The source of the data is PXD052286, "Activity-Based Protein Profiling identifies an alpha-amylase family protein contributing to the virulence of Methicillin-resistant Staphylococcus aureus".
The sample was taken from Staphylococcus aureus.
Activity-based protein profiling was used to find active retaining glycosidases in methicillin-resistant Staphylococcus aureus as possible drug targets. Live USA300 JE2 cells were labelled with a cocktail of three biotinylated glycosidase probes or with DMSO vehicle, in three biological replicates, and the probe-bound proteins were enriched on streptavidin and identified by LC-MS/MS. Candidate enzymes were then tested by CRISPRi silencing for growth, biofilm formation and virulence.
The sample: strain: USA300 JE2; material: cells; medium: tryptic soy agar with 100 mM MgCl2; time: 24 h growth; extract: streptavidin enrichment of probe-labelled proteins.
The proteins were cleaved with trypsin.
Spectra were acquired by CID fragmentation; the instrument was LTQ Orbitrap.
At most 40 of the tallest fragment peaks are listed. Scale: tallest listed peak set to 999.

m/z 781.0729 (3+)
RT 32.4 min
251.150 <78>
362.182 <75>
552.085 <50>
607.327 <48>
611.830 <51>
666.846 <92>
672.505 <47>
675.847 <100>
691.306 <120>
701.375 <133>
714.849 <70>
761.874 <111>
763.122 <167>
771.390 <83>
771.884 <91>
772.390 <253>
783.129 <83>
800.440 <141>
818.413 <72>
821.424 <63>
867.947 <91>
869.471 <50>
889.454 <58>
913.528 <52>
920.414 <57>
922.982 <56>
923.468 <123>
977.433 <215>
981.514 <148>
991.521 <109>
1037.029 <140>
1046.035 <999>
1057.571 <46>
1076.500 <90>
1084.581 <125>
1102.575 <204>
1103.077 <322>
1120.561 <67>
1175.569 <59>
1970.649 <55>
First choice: HIEVQVIGDEHGNIVHLFER
Confidence in the match: 99%
PTMs: none
Formula: C104H161N31O31
Monoisotopic mass: 2340.1975 Da
Precursor mass error: -0.3 ppm
Explained intensity: 72%
Source protein: Pyruvate carboxylase (pycA, A0A0H3JRU9)
Precursor neutral mass: 2340.197 Da
Assigned peaks:
m/z 251.15: b2
m/z 362.18: b3-H2O
m/z 607.33: b5
m/z 666.85: y11-H2O++
m/z 675.85: y11++
m/z 701.38: y5
m/z 714.85: b13++
m/z 761.87: y13++
m/z 771.39: b14++
m/z 771.88: b14++ iso1
m/z 800.44: y6
m/z 818.41: y14++
m/z 867.95: y15++
m/z 889.45: b16++
m/z 913.53: y7
m/z 922.98: y16-H2O++
m/z 923.47: y16-NH3++
m/z 981.51: y17++
m/z 991.52: b9
m/z 1037.03: y18-H2O++
m/z 1046.04: y18++
m/z 1084.58: y9
m/z 1102.58: y19++
m/z 1103.08: y19++ iso1
m/z 1120.56: b10